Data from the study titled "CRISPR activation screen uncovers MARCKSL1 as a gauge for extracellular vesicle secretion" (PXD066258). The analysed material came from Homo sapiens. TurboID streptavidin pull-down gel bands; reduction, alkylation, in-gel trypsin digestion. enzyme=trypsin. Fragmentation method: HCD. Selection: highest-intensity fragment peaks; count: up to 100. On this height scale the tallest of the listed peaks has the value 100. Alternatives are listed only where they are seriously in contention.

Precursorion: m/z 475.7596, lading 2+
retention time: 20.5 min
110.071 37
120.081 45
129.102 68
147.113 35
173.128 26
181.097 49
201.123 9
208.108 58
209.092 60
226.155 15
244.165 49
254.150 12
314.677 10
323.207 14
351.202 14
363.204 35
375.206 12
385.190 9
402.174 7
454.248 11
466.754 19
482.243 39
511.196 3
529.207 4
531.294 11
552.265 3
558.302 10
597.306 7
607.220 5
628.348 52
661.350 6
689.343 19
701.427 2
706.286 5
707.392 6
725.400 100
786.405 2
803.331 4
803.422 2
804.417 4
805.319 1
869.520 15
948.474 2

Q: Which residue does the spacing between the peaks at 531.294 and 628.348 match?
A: The gap is 97.054, which matches proline (P), residue mass 97.053.

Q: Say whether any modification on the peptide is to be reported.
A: None.

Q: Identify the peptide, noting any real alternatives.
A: QPPPGVMPK
Probability: 0.99

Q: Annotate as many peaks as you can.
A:
ion	m/z
y1-H2O	129.102
y1	147.113
b2-H2O	208.108
b2-NH3	209.092
y2-H2O	226.155
y2	244.165
int. PGV	254.150
y6(2+)	314.677
int. PPGV	351.202
y7(2+)	363.204
y3	375.206
int. PGVM	385.190
parent-H2O(2+)	466.754
int. PPGVM	482.243
y5	531.294
b6-H2O	558.302
y6	628.348
b7-H2O	689.343
y7	725.400